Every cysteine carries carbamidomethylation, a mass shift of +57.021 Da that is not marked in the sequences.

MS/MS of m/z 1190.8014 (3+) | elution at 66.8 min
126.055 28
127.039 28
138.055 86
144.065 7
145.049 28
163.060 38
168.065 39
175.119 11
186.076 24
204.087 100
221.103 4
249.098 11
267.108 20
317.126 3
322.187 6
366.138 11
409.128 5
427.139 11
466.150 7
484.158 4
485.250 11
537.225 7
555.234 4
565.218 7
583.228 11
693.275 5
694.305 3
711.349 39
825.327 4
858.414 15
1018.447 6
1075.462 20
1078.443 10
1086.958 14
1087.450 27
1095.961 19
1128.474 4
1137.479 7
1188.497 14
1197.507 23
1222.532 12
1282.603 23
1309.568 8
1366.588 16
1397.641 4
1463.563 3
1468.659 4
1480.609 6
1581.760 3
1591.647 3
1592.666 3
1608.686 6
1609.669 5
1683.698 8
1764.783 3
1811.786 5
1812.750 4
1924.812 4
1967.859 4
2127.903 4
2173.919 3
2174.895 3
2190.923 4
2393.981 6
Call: EHCGVQN(HexNAc2Hex6)GSFGCFPEYFR via the M+1 peak, 0.90
Mods: an N-glycan of composition HexNAc2Hex6 on N7
Formula: C148H217N29O69S2
Bonds covered: 14 of 17
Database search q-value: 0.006
From protein: Mucin-2 (Fcgbpl1, E9PVG8)
Residues: 429-446
Observed mass: 3569.382 Da (M+1 peak)
Order not shown by the fragments: E1-H2, Q6-N7, P14-E15
Fragment matches: ox HexNAc fragment 138.055, ox HexNAc fragment 144.065, ox HexNAc-2H2O 168.065, y1 175.119, ox HexNAc-H2O 186.076, ox HexNAc 204.087, b2-H2O 249.098, b2 267.108, int. CGV 317.126, y2 322.187, ox HexHexNAc 366.138, b3-H2O 409.128, b3 427.139, b4-H2O 466.150, b4 484.158, y3 485.250, a5 555.234, b5-H2O 565.218, b5 583.228, b6-H2O 693.275, y5 711.349, b7 825.327, y6 858.414, y7 1018.447, y8 1075.462, Y0^2 1095.961, Y1^2 1197.507, y9 1222.532, y10 1309.568, y11 1366.588, y13-NH3 1591.647, y13 1608.686, y15 1764.783, y16 1924.812, Y0 2190.923, Y1 2393.981

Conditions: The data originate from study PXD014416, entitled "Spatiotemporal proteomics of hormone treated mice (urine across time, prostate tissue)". The sample was sourced from Mus musculus. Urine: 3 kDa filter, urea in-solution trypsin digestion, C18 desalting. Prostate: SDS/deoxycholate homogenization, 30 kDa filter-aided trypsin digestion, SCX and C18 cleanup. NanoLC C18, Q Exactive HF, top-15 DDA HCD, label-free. Digestion protease: trypsin. Peptides were fragmented with HCD.